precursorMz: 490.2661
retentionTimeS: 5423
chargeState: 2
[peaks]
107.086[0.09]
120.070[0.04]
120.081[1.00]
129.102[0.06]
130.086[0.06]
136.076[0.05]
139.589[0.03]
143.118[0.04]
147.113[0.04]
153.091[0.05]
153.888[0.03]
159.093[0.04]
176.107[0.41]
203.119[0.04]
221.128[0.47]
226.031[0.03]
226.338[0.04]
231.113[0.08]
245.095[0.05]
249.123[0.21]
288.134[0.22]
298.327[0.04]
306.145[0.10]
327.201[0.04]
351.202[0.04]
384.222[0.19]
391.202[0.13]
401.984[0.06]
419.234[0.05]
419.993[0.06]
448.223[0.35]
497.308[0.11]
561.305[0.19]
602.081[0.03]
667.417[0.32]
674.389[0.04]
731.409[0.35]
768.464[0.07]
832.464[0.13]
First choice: FTGLIGPM[Oxidation]K 90%; or FTGLIGP[Oxidation]MK 10%
Share of listed intensity explained: 79%
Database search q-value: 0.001
Protein match: Ceruloplasmin (CP, P00450)
Precursor neutral mass: 978.518 Da
Fragment annotation (first sequence): [(120.081, "Imm-F"), (129.102, "y1-H2O"), (130.086, "y1-NH3"), (147.113, "y1"), (221.128, "a2"), (231.113, "b2-H2O"), (245.095, "internal PM[Oxidation]"), (249.123, "b2"), (288.134, "b3-H2O"), (306.145, "b3"), (327.201, "y3-CH4SO"), (384.222, "y4-CH4SO"), (391.202, "y3"), (419.234, "b4"), (448.223, "y4"), (497.308, "y5-CH4SO"), (561.305, "y5"), (667.417, "y7-CH4SO"), (674.389, "y6"), (731.409, "y7"), (768.464, "y8-CH4SO"), (832.464, "y8")]

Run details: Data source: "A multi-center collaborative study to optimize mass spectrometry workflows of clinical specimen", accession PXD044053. This one is from Homo sapiens. Proteins were cut into peptides with trypsin. How were the ions fragmented? By HCD.